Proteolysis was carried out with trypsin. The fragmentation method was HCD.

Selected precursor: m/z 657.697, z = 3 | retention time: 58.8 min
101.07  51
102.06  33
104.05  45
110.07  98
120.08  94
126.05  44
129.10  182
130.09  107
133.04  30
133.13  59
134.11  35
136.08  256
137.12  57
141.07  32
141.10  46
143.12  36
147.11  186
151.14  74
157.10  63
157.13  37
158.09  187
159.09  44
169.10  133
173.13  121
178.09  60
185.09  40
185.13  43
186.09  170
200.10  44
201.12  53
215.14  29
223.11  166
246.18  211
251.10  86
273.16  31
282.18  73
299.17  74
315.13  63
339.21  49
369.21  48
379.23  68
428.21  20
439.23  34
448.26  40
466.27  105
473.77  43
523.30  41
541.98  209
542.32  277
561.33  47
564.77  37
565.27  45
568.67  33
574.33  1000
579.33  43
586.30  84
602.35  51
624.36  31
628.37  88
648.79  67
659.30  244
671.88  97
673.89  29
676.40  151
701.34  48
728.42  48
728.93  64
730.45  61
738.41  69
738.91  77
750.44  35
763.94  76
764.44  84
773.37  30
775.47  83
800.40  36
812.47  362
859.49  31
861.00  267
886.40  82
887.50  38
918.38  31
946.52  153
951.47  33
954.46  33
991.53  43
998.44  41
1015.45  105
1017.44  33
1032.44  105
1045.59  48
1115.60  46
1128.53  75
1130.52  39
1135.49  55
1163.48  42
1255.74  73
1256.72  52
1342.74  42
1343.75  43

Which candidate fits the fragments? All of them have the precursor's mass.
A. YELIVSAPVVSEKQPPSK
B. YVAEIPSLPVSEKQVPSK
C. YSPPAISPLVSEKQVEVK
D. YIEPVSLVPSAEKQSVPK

Option C. The b and y ions that match come to 1 for A, 1 for B, 17 for C and 1 for D.

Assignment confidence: 0.99
Assignments:
y16+++: 574.33
y15++: 812.47
y15+++ M+1: 542.32
y16++: 861.00
immonium Y: 136.08
y2: 246.18
y15+++: 541.98
y1: 147.11
y1-H2O: 129.10
a2: 223.11
y8: 946.52
y1-NH3: 130.09
internal PPAIS: 466.27
y12++: 671.88
y11++: 628.37
b2: 251.10
y14++ M+1: 764.44
y14++: 763.94
internal PAI: 282.18
y11: 1255.74
internal PPAI: 379.23
y13++ M+1: 728.93
y6: 730.45
y5: 602.35
immonium Q: 101.07
y13++: 728.42
internal PAIS: 369.21
y9: 1045.59
y8++: 473.77
y9++: 523.30
immonium E: 102.06
y7: 859.49